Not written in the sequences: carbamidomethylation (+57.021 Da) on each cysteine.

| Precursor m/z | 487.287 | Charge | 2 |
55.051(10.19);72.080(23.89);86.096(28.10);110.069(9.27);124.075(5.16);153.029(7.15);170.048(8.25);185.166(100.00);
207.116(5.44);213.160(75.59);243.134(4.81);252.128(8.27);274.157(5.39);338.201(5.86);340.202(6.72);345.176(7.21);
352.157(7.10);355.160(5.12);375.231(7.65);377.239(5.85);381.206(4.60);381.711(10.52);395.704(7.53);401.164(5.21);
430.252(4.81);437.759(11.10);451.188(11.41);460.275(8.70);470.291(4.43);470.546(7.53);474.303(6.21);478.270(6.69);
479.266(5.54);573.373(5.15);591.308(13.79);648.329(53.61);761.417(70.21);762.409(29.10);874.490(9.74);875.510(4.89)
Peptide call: VLLGSVTER [confident]
Modified residues: none
Elemental formula: C42H76N12O14
Matched intensity: 65%
Bonds covered: 5 of 8
Species: Haloferax mediterranei
Precursor neutral mass: 972.559 Da
Order taken from the database: V6-R9
What each peak is: 72.080 is imm. V, 86.096 is imm. L/I, 185.166 is a2, 213.160 is b2, 345.176 is int. GSVT, 381.206 is y7²⁺, 437.759 is y8²⁺, 470.291 is b5, 591.308 is y5, 648.329 is y6, 761.417 is y7, 874.490 is y8

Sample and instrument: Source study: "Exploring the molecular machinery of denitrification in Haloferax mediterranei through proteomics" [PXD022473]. Organism of origin: Haloferax mediterranei ATCC 33500. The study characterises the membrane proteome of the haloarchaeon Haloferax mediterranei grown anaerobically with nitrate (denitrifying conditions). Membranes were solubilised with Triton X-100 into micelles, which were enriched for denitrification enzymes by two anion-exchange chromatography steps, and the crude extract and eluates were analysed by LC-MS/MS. Protein cleavage by trypsin. MS2 fragmentation method: CID.